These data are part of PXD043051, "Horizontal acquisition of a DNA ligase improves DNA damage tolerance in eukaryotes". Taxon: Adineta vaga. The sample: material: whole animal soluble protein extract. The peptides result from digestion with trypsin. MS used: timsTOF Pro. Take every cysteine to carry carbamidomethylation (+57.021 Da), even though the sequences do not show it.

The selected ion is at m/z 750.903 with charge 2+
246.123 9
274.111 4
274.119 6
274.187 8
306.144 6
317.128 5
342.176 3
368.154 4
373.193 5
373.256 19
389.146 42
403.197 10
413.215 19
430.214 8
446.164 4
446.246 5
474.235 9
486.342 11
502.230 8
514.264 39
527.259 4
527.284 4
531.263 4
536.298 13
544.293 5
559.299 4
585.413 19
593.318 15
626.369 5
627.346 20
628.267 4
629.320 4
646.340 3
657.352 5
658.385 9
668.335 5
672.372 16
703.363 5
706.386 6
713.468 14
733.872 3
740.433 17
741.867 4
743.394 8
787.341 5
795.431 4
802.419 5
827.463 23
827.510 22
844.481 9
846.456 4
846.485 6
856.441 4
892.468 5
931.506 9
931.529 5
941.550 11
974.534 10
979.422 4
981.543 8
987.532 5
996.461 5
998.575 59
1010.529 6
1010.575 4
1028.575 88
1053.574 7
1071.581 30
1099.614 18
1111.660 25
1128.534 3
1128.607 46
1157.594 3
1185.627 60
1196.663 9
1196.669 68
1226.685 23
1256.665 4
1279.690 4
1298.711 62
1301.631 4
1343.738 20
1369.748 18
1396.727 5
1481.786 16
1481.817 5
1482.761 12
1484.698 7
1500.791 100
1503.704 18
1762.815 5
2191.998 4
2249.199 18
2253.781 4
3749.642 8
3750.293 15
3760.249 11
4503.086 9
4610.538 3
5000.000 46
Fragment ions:
* 413.215 = y3 +HEK
* 514.264 = y4 +T
* 627.346 = y5 +I
* 740.433 = y6 +L
* 827.463 = y7 +S
* 974.534 = y8 +F
* 1071.581 = y9 +P
* 536.298 = y9++
* 1128.607 = y10 +G
* 1185.627 = y11 +G
* 593.318 = y11++
* 1298.711 = y12 +I
* 1369.748 = y13 +A
* 373.193 = b4
* 430.214 = b5 +G
* 527.259 = b6 +P
* 987.532 = b10
* 1053.574 = y9-H2O
* 527.284 = y9-H2O++
* 856.441 = b9-H2O
* 1500.791 = p
* 368.154 = internal THE
Best candidate: MAIGGPFSLITHEK
Confidence: 99%
Alternatives: none found
Mods: none
Cleavages seen: 11 of 13
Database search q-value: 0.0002